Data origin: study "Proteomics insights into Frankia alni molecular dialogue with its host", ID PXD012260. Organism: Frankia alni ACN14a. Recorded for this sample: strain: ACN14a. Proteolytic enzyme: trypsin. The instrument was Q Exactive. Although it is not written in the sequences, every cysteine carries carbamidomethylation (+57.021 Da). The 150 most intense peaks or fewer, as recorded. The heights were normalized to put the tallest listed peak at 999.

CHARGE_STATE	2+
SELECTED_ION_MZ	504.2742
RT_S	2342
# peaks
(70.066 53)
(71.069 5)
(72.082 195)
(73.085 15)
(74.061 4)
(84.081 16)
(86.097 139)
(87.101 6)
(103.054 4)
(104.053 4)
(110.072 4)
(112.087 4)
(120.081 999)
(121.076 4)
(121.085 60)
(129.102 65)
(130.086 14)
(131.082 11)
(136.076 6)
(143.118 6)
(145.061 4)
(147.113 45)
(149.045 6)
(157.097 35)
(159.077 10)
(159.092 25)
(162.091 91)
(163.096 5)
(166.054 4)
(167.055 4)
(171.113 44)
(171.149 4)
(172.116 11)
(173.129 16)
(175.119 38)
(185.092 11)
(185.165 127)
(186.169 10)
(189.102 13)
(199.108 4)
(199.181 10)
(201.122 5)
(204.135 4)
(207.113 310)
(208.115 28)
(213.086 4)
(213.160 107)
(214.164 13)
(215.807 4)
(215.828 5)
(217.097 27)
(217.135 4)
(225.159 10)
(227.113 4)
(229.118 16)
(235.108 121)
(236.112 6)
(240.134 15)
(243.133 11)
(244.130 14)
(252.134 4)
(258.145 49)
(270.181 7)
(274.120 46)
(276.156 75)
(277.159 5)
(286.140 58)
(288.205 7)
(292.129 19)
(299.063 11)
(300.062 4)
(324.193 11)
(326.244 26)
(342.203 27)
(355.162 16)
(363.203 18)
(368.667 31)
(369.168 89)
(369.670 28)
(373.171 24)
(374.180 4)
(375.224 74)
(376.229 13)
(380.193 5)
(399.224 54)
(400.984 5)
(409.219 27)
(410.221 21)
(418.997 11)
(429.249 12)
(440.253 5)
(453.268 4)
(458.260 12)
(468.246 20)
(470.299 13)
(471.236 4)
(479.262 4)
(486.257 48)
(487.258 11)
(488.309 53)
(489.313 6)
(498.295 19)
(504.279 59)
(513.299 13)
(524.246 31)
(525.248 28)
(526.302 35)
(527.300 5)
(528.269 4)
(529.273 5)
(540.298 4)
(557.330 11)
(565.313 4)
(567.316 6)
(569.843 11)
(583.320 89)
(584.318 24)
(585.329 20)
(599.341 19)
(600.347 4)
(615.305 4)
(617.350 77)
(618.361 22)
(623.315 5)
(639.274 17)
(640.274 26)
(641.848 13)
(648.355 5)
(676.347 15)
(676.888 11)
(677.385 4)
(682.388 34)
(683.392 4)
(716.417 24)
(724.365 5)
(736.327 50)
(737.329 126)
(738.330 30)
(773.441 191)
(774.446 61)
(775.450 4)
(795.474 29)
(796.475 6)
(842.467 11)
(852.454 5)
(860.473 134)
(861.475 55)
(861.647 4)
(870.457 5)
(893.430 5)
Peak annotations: y1 at 147.113 | y2 at 276.156 | y3 at 375.224 | y4 at 488.309 | y5 at 617.350 | y6 at 716.417 | y7 at 773.441 | y8 at 860.473 | b2 at 235.108 | b3 at 292.129 | y1-18 at 129.102 | y1-17 at 130.086 | y2-18 at 258.145 | y4-18 at 470.299 | y5-18 at 599.341 | y8-18 at 842.467 | b2-18 at 217.097 | b3-18 at 274.120 | a2 at 207.113 | int(SG) at 145.061 | int(GV) at 157.097 | int(VE-28) at 201.122 | int(VE) at 229.118 | int(EL) at 243.133 | int(SGV) at 244.130 | int(GVE) at 286.140 | int(VEL-18) at 324.193 | int(VEL) at 342.203 | int(SGVE) at 373.171 | int(GVEL) at 399.224 | imm V at 72.082 | imm K-17 at 84.081 | imm L/I at 86.097 | imm F at 120.081 | imm V 13C at 73.085 | imm L/I 13C at 87.101 | imm F 13C at 121.085 | a2 13C at 208.115 | b2 13C at 236.112 | y2 13C at 277.159 | y3 13C at 376.229 | y4 13C at 489.313 | y5-18 13C at 600.347 | y7 13C at 774.446 | y7 13C2 at 775.450 | y8 13C at 861.475
ID: FSGVELVEK
Posterior probability: 99%
PTMs: none; Molecular formula: C46H74N10O15; From protein: D-3-phosphoglycerate dehydrogenase (serA, Q0RDI9); Location: 132-140; Order not shown by the fragments: none
Probable co-eluting peptide: LVLVGPPGAGK (2+, m/z 504.32): y2 at 204.135 | b2 at 213.160 | b3 at 326.244 | y5 at 429.249 | y6 at 526.302 | y7 at 583.320 | y8 at 682.388 | y9 at 795.474